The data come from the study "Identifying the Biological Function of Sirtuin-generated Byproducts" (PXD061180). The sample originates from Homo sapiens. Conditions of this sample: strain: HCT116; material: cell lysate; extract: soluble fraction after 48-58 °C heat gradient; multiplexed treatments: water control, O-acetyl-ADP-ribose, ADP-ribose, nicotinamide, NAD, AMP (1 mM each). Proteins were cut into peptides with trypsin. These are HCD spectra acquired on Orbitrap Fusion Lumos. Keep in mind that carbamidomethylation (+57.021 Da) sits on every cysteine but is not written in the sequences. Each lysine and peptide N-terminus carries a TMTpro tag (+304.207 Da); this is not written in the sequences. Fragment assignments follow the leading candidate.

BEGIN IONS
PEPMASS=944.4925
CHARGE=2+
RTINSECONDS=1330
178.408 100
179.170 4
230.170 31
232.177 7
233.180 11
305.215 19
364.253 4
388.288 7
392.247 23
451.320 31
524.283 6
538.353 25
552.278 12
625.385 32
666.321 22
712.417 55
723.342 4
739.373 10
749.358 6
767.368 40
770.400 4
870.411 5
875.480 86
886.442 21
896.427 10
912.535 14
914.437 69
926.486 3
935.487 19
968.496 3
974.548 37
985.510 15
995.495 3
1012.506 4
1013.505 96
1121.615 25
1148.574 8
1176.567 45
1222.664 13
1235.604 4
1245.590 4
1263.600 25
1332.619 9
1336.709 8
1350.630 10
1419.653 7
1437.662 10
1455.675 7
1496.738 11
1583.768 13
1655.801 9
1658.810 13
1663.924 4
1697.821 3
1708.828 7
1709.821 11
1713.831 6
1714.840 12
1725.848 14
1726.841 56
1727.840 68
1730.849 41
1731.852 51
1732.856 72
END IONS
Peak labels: cleaved tag at 305.22 | a1 at 364.25 | b1 at 392.25 | y1 at 451.32 | a2 at 524.28 | y2 at 538.35 | b2 at 552.28 | y3 at 625.39 | b3 at 666.32 | y4 at 712.42 | a4 at 739.37 | b4-H2O at 749.36 | b4 at 767.37 | y5 at 875.48 | a5 at 886.44 | b5-H2O at 896.43 | b5 at 914.44 | precursor-H2O^2 at 935.49 | y6 at 974.55 | a6 at 985.51 | b6-H2O at 995.50 | b6 at 1013.51 | y7 at 1121.62 | a7 at 1148.57 | b7 at 1176.57 | y8 at 1222.66 | a8 at 1235.60 | b8-H2O at 1245.59 | b8 at 1263.60 | b9-H2O at 1332.62 | y9 at 1336.71 | b9 at 1350.63 | b10-H2O at 1419.65 | b10 at 1437.66 | y10 at 1496.74
Hits: {"SCNTFVYSSSK": "very high, 99%"}
Molecular formula: C70[13C]14H132N16[15N]4O26S; Precursor error: +0.6 ppm; Matched intensity: 58%; Bonds covered: 10 of 10; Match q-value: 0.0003; From protein: Serine/threonine-protein phosphatase 2A 55 kDa regulatory subunit B alpha isoform (PPP2R2A, P63151); Order taken from the database: none